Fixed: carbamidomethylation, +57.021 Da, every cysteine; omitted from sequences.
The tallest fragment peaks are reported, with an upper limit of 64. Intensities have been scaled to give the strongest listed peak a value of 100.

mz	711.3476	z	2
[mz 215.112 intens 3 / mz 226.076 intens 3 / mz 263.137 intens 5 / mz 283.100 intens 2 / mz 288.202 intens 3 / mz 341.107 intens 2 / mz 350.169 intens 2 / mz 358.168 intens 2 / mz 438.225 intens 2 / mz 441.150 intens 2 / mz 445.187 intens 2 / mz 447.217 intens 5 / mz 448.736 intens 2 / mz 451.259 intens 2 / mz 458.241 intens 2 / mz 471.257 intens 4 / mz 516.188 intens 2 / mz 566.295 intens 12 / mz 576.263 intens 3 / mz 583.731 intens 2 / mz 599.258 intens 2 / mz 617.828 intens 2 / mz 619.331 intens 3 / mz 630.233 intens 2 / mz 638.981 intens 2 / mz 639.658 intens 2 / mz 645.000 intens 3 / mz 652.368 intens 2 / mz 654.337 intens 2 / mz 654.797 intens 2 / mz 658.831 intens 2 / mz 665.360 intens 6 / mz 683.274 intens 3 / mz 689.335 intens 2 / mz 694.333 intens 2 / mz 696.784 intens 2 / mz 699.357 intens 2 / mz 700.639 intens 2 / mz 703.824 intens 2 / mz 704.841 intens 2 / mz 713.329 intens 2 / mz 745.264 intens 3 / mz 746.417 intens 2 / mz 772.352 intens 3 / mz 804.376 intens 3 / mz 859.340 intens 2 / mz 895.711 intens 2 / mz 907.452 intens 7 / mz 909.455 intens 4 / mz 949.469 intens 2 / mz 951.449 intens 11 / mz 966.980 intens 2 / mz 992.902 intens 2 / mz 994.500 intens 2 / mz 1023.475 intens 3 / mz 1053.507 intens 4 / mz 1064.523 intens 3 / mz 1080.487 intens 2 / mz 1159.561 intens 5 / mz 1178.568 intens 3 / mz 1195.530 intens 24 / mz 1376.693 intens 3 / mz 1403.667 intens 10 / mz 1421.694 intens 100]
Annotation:
- 447.217: y5
- 576.263: y6
- 689.335: y7
- 804.376: y8
- 951.449: y9
- 1064.523: y10
- 1178.568: y11
- 358.168: b3
- 471.257: b4
- 1421.694: prec
Best hit: DKNIFDIEGGGEK
Estimated probability: 0.90
Calculated monoisotopic mass: 1420.6834 Da
Mass error: -2.0 ppm
Explained intensity: 45%
Cleavages seen: 7 of 12
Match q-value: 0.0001
Source protein: non-specific protein-tyrosine kinase (wzc, A5FN22)
Taxon: Flavobacterium johnsoniae

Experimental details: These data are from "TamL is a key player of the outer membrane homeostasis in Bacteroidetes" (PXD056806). Taxonomy: Flavobacterium johnsoniae. The sample: medium: CYE medium. Digestion of the proteins employed trypsin. Instrument of acquisition: timsTOF Pro.